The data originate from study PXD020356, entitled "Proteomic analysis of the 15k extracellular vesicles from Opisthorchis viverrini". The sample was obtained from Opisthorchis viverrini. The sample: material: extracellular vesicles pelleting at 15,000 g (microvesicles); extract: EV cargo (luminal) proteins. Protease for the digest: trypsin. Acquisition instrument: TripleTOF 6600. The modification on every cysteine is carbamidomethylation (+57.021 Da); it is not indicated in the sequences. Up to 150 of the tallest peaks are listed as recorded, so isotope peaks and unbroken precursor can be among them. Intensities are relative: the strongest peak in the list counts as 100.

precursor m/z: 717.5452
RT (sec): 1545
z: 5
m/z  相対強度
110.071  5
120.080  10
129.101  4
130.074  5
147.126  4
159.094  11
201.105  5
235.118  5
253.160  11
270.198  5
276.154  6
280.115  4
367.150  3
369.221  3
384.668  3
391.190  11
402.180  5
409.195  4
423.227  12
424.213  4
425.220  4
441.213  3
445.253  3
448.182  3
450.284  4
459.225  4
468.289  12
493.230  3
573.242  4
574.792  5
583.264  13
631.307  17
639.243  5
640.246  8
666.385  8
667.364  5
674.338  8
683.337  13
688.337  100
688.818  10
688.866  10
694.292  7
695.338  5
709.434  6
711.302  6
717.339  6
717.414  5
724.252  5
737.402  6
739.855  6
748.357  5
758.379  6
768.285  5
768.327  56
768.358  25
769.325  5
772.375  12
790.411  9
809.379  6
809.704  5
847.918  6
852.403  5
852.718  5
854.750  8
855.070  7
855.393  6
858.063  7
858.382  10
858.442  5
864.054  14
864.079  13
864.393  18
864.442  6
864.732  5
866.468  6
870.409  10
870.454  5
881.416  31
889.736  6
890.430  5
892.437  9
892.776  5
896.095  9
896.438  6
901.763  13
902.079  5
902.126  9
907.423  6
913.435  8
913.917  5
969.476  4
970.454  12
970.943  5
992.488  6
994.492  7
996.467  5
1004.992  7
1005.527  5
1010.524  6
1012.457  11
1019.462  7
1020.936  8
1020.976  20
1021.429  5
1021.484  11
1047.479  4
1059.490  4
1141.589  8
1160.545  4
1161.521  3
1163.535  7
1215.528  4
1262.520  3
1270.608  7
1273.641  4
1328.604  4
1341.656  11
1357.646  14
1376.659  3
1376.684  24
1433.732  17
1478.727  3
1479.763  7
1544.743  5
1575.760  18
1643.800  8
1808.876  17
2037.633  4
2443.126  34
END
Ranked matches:
* IRPTPTAEGSHNNPATNSYPHAEFLLGQCFEK | 0.99
Monoisotopic mass: 3582.6950 Da; Share of listed intensity explained: 50%; Bonds covered: 23 of 31; Measured neutral mass: 3582.690 Da
Ion assignments:
b(13)(2+): 688.337
y(6): 768.327
b(23): 2443.126
y(7): 881.416
y(17)(2+): 1020.976
y(13): 1575.760
b(12)(2+): 631.307
b(13)-H2O: 1357.646
b(25)(3+): 901.763
y(4): 583.264
b(24)(3+): 864.079
y(16)(2+): 970.454
y(3): 423.227
b(15)(2+): 772.375
b(4): 468.289
y(17)-NH3(2+): 1012.457
y(17)(2+) iso1: 1021.484
y(11): 1341.656
b(2)-NH3: 253.160
immonium F: 120.080
y(9): 1141.589
b(6): 666.385
y(15)(2+): 913.435
y(5)-NH3: 694.292
y(8): 994.492
b(19)(2+): 1004.992
y(10): 1270.608
y(5): 711.302
b(8): 866.468
y(12)(2+): 739.855
b(10): 1010.524
y(2): 276.154
immonium H: 110.071
b(19)-NH3(2+): 996.467
y(6) iso1: 769.325
b(21)(3+): 748.357
internal PH: 235.118
b(2): 270.198
y(18)-H2O(2+): 1047.479
y(1)-H2O: 129.101
b(4)-H2O: 450.284
b(13)(3+): 459.225
b(8)-NH3(2+): 425.220
y(7)(2+): 441.213
b(7)(2+): 369.221
y(6)(2+): 384.668
y(12): 1478.727